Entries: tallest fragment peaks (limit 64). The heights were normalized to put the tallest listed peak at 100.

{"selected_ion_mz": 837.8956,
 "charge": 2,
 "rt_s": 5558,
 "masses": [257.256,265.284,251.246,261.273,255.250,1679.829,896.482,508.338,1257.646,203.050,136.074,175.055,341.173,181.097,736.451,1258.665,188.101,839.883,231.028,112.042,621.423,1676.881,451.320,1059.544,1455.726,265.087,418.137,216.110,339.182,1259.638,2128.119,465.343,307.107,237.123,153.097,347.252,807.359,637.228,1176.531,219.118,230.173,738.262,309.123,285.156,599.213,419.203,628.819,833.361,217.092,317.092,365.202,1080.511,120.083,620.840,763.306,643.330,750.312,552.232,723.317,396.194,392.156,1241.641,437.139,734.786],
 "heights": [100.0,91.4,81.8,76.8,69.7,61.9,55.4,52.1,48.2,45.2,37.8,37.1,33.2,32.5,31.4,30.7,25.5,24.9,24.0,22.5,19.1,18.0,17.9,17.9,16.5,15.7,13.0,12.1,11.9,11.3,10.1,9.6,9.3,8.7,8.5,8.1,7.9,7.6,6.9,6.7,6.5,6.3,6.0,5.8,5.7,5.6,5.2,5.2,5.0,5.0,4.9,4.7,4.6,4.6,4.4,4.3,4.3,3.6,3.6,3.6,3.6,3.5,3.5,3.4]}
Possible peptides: {"[+42.0106]-C[+57.0215]NTPTYC[+57.0215]DLGK[+304.2071]": "99%"}
Calculated monoisotopic mass: 1673.7714 Da
Precursor error: +3.1 ppm
Bonds covered: 9 of 10
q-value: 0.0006
Order not shown by the fragments: P4-T5
Identified fragments: Imm-Y (136.074); a1 (175.055); b1 (203.050); b2 (317.092); b3 (418.137); y1 (451.320); y2 (508.338); b5-NH3 (599.213); y3 (621.423); internal PTYC[+57.0215]D (637.228); y4 (736.451); internal PTYC[+57.0215]DL (750.312); y5 (896.482); y6 (1059.544); y8 (1257.646); y10-NH3 (1455.726)

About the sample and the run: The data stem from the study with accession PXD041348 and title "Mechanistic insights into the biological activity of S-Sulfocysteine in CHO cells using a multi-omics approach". Sample from Cricetulus griseus. Experimental condition: run type: fraction series; strain: CHO-K1 GS; material: cells; extract: tryptic peptides, high pH reversed-phase fraction; fraction: fraction 2. Proteolysis: trypsin. Spectra were acquired on timsTOF Pro.